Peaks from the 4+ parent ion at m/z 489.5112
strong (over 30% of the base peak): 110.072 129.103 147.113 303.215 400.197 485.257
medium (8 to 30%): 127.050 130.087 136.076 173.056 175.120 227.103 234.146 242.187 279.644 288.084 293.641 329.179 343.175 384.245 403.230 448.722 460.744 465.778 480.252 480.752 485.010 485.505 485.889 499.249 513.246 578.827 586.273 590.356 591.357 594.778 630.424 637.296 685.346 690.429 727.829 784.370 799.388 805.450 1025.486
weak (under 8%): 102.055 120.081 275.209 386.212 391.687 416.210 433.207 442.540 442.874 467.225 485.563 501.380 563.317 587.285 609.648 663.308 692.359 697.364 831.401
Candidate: HRYEVNPEYHEILKK, probability 99%
Modifications: none
Monoisotopic mass: 1954.0061 Da
Precursor mass error: +4.9 ppm
Share of listed intensity explained: 65%
Precursor neutral mass: 1954.016 Da
Residues the ladder does not order: H1-E4
Fragment matches:
imm(E)	102.055
imm(H)	110.072
y_1-H2O	129.103
y_1-NH3	130.087
imm(Y)	136.076
y_1	147.113
int. PE	227.103
int. LK	242.187
y_2	275.209
b_4²⁺	293.641
b_5²⁺	343.175
y_6²⁺	384.245
b_6-NH3²⁺	391.687
b_6²⁺	400.197
b_10³⁺	442.540
b_10³⁺ isotope	442.874
b_7²⁺	448.722
y_7²⁺	465.778
precursor-H2O⁴⁺	485.010
precursor-NH3⁴⁺	485.257
precursor-NH3⁴⁺ isotope	485.505
y_4	501.380
b_8²⁺	513.246
y_9²⁺	578.827
b_4	586.273
b_9²⁺	594.778
y_5	630.424
b_10²⁺	663.308
b_5	685.346
b_11²⁺	727.829
b_12²⁺	784.370
b_6	799.388
b_8	1025.486

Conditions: Species listed for the study: Nitratidesulfovibrio vulgaris str. Hildenborough and Methanococcus maripaludis S2. Recorded for this sample: material: whole cells; medium: CCMA medium, anaerobic, 37 °C; time: stationary phase. Cleavage enzyme: trypsin. Recorded with HCD fragmentation (instrument: Orbitrap Exploris 480).